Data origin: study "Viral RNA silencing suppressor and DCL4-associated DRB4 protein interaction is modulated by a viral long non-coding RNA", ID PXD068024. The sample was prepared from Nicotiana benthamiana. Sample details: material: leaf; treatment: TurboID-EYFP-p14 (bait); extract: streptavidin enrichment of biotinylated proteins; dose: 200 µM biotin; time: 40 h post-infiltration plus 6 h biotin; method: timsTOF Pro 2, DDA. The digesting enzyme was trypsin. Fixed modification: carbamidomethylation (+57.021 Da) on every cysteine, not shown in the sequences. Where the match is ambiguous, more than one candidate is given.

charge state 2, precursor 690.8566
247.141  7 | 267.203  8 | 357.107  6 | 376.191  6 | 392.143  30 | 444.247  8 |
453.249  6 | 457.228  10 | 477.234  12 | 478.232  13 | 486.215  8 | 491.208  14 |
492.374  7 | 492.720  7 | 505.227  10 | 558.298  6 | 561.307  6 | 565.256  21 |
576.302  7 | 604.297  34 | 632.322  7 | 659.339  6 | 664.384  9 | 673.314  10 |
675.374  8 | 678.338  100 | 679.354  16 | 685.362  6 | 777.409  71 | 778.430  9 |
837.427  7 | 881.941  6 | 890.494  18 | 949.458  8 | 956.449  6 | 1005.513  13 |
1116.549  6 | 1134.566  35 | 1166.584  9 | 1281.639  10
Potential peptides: {"VFEDLVLSDTSR": 0.99}
Calculated mass: 1379.6933 Da
Mass error: +3.9 ppm
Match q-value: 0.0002
Observed mass: 1379.699 Da
Residues the ladder does not order: D9-R12
Matched peaks: 247.141: b2, 376.191: b3, 392.143: internal FED, 457.228: internal EDLV, 478.232: y4, 491.208: b4, 505.227: internal FEDL, 565.256: y5, 576.302: a5, 604.297: b5, 632.322: y11-18^2+, 678.338: y6, 685.362: b6-18, 777.409: y7, 890.494: y8, 1005.513: y9, 1116.549: y10-18, 1134.566: y10, 1281.639: y11